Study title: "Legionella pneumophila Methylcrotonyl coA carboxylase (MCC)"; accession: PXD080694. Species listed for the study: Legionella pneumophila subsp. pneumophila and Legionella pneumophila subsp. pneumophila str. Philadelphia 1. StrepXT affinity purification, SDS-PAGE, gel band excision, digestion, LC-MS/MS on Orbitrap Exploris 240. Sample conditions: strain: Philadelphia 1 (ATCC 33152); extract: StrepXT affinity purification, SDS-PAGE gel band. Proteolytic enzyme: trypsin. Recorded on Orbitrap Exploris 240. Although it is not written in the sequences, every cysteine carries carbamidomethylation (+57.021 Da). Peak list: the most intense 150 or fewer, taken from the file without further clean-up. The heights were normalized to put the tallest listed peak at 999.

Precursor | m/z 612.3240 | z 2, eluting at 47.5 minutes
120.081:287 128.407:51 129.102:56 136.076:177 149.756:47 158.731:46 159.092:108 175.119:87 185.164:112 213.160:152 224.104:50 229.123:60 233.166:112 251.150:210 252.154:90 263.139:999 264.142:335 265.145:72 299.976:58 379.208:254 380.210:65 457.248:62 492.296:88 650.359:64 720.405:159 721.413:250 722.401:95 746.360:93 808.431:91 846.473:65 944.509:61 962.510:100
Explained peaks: 263.139 is y2 +PF | 251.150 is b2 +LH | 379.208 is b3 +Q | 492.296 is b4 +L | 720.405 is b6 +LD | 120.081 is immonium F | 252.154 is b2 13C | 264.142 is y2 13C | 265.145 is y2 13C2 | 380.210 is b3 13C
Ranking:
1. LHQLLDPGSPF (confidence 99%)
Modified residues: none | Monoisotopic mass: 1222.6346 Da | Mass error: -1.0 ppm | Bond coverage: 5 of 10 | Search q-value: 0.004 | Source protein: Propionyl CoA carboxylase beta subunit (lpg1827, Q5ZUH1) | Protein positions: 60-70 | Peptide ends: one end was not made by the enzyme | Order not shown by the fragments: L1-H2, L5-D6, P7-S9, P10-F11